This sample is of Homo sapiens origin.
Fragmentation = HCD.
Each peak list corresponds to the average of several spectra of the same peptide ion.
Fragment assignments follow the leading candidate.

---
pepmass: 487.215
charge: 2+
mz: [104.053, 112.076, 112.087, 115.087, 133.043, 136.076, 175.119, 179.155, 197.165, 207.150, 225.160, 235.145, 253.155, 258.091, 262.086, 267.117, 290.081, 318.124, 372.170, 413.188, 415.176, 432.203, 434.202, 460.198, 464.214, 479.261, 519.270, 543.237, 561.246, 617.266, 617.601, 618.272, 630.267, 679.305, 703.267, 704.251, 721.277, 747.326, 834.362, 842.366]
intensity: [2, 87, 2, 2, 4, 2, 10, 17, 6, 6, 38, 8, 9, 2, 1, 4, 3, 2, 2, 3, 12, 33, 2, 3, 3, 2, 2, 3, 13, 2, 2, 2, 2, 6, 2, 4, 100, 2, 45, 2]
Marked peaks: 721.277 y5, 112.076 a1, 834.362 y6, 225.160 a2, 432.203 y3, 561.246 y4, 415.176 y3-NH3, 175.119 y1, 253.155 b2, 235.145 b2-H2O, 133.043 immonium C(cam), 704.251 y5-NH3, 290.081 internal-C[Carbamidomethyl]E, 543.237 y4-H2O, 413.188 b3, 112.087 immonium R-NH3, 258.091 internal-PC[Carbamidomethyl], 318.124 y2-NH3, 703.267 y5-H2O, 262.086 internal-C[Carbamidomethyl]E-CO
Top hit: [Acetyl]-PIC[Carbamidomethyl]EPC[Carbamidomethyl]R
Certainty: 99%
PTMs: acetylation on the N-terminus, carbamidomethylation on C3 and carbamidomethylation on C6; Calculated mass: 972.4157 Da; Matched intensity: 84%; Residues the ladder does not order: P5-C6